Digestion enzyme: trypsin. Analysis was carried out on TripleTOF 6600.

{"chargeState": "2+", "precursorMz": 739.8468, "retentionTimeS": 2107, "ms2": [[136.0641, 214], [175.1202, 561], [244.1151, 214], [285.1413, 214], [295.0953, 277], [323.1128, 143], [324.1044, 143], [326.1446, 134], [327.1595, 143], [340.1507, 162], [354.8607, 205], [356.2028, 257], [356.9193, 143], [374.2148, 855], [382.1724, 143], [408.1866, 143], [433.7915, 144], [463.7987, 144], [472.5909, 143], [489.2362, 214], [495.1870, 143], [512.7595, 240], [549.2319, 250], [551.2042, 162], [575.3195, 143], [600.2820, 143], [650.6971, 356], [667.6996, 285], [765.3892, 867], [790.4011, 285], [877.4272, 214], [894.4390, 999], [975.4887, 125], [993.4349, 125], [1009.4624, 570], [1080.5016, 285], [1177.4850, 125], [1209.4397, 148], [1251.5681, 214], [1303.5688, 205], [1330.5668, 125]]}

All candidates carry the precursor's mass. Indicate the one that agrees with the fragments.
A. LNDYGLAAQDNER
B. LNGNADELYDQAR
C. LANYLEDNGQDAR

It's B: LNGNADELYDQAR.

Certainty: confident
Fragment annotation: 175.1202: y1; 374.2148: y3; 489.2362: y4; 765.3892: y6; 894.4390: y7; 1009.4624: y8; 1080.5016: y9; 1251.5681: y11; 356.2028: y3-H2O; 382.1724: b4-NH3